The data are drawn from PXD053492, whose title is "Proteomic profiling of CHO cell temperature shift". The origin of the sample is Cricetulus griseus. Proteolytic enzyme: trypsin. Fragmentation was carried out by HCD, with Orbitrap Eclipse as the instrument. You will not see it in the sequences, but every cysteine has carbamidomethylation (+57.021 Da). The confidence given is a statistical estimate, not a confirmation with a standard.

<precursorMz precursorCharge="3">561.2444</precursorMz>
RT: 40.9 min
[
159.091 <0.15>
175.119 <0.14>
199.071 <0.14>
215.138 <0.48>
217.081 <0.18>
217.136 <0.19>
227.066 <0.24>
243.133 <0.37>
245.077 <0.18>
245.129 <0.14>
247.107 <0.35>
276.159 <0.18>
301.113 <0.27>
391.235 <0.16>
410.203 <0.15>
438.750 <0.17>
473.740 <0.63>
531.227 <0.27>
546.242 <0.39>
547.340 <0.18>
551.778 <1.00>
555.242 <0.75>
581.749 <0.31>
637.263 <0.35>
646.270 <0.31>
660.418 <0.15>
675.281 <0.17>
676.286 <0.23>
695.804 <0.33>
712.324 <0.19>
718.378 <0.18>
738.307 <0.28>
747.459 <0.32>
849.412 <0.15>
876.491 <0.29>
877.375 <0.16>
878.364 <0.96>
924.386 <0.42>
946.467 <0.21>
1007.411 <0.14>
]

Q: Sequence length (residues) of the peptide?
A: 13 residues.

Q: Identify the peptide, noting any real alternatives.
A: QYVETHWCSQSEK
Estimated probability: 0.99

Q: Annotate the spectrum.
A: 159.091 [imm W], 531.227 [y8++], 555.242 [precursor-H2O+++], 581.749 [y9++], 637.263 [y10-H2O++], 646.270 [y10++], 695.804 [y11++], 738.307 [y6], 924.386 [y7]